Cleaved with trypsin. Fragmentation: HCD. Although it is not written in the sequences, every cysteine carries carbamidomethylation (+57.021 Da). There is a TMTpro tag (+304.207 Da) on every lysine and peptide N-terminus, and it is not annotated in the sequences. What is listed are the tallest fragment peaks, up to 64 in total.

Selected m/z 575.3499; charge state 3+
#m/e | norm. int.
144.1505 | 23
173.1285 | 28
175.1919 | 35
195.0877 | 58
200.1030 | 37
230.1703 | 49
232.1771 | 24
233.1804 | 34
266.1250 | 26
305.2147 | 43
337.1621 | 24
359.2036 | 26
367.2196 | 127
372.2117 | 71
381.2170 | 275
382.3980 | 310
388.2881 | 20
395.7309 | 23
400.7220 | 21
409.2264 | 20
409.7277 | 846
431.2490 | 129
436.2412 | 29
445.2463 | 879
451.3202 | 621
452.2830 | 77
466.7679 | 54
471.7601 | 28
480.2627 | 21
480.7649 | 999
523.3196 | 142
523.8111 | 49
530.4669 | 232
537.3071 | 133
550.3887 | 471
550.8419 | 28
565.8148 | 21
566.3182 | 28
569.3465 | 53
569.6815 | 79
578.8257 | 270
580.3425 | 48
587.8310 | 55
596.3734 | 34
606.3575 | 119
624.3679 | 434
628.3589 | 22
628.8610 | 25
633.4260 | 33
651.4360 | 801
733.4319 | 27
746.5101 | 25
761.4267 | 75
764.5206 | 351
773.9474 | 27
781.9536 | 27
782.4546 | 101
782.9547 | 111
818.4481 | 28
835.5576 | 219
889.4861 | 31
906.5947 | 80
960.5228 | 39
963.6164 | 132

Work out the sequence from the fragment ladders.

The precursor's neutral mass is 1723.028 Da, given m/z 575.3499 and charge 3+.

Stepping through the y ions from the C-terminus, beginning from water plus a proton (19.018):
y1 451.3202: +432.3024 = K(+304.21)
y2 550.3887: +99.0685 = V
y3 651.4360: +101.0473 = T
y4 764.5206: +113.0846 = L/I
y5 835.5576: +71.0370 = A
y6 906.5947: +71.0371 = A
y7 963.6164: +57.0217 = G
Difference between MH+ and the last y ion: 760.42 = an open gap

Here is the b series, read from the N-terminus and starting from a proton (1.007):
b1 452.2830: +451.2757 = F with the terminal +304.21
b2 523.3196: +71.0366 = A
b3 624.3679: +101.0483 = T
b4 761.4267: +137.0588 = H
b5 818.4481: +57.0214 = G
b6 889.4861: +71.0380 = A
b7 960.5228: +71.0367 = A

The sequence assigned to this spectrum is FATHGAALTVK, and its computed mass is 1723.028 Da. Note that the steps do not separate L from I.

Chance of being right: 0.99
Labelled peaks: 480.7649 [b7++]; 445.2463 [b6++]; 409.7277 [b5++]; 651.4360 [y3]; 451.3202 [y1]; 550.3887 [y2]; 624.3679 [b3]; 764.5206 [y4]; 381.2170 [b4++]; 578.8257 [b9-H2O++]; 835.5576 [y5]; 523.3196 [b2]; 537.3071 [b8++]; 963.6164 [y7]; 606.3575 [b3-H2O]; 906.5947 [y6]; 569.6815 [prec-H2O+++ isotope]; 452.2830 [b1]; 761.4267 [b4]; 372.2117 [b4-H2O++]; 195.0877 [internal HG]; 587.8310 [b9++]; 569.3465 [prec-H2O+++]; 305.2147 [whole tag]; 960.5228 [b7]; 200.1030 [internal GAA]; 596.3734 [a3]; 633.4260 [y3-H2O]; 889.4861 [b6]; 436.2412 [b6-H2O++]; 471.7601 [b7-H2O++]; 550.8419 [y8++]; 818.4481 [b5]; 733.4319 [a4]; 266.1250 [internal HGA]; 746.5101 [y4-H2O]; 628.8610 [b10-H2O++ isotope]; 337.1621 [internal HGAA]; 628.3589 [b10-H2O++]; 400.7220 [b5-H2O++]